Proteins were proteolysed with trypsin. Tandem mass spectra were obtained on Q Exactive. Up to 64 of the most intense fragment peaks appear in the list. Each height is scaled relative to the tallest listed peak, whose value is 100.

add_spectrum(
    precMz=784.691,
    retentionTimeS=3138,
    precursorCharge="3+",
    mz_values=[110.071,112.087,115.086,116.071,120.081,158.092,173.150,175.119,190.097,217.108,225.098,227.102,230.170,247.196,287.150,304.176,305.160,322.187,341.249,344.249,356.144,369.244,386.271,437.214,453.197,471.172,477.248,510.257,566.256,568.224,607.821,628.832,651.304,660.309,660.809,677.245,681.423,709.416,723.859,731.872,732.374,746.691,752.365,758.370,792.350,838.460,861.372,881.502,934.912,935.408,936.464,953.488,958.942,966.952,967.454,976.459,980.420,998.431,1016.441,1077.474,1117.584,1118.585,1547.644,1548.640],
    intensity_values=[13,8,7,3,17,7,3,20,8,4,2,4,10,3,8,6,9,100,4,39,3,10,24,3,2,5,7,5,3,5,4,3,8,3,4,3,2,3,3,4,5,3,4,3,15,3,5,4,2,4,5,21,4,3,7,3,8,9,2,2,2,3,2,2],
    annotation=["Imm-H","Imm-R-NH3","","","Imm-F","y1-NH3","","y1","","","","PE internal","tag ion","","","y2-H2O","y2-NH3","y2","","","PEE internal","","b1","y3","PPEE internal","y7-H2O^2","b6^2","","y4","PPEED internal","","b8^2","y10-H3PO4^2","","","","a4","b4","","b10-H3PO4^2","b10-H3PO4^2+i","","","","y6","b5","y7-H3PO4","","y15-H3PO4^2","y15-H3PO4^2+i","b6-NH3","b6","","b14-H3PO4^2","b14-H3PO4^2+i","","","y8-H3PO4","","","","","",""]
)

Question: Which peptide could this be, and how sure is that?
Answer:
- [+229.1629]-RPPEEDFRHS[+79.9663]PEEDFR 0.99

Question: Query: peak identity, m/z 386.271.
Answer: The annotation at m/z 386.271 is b1, which stands for the first residue (R), charge 1+.

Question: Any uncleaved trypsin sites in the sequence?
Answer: The sequence shows 1: after R8.